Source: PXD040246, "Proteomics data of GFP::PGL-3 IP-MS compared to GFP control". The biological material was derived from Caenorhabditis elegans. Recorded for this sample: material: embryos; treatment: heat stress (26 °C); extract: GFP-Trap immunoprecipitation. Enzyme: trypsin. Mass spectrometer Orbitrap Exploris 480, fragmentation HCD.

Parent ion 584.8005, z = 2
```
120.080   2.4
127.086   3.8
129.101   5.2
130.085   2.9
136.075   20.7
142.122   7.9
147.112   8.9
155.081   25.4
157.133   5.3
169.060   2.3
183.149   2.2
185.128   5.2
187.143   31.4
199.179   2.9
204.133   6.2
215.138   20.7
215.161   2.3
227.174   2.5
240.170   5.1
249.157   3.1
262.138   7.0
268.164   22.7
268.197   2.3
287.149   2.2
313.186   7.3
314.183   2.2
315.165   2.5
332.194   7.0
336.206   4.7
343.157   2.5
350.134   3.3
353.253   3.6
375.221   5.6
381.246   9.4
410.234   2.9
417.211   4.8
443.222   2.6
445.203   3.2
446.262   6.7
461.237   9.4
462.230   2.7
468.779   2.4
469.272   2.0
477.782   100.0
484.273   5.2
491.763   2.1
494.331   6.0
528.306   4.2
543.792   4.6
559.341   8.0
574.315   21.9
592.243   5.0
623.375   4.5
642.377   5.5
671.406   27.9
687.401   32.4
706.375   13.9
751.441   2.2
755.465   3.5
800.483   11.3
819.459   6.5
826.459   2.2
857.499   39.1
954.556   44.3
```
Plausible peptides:
1. EGYIM[Oxidation]LAIDK (near certain, 99%)
Modifications: oxidation on M5; Molecular formula: C52H85N11O17S; Calculated mass: 1167.5846 Da; Intensity explained: 18%; Backbone bonds with an ion: 8 of 9; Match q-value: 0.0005; Protein: ATP-dependent RNA helicase glh-2 (glh-2, Q966L9); Position in protein: 763-772
Assignments: 129.101 y1-H2O, 130.085 y1-NH3, 136.075 imm Y, 147.112 y1, 169.060 b2-H2O, 262.138 y2, 350.134 b3, 375.221 y3, 410.234 y7 2+, 445.203 b4-H2O, 446.262 y4, 491.763 y8 2+, 559.341 y5, 592.243 b5-H2O, 642.377 y6-CH4SO, 706.375 y6, 755.465 y7-CH4SO, 819.459 y7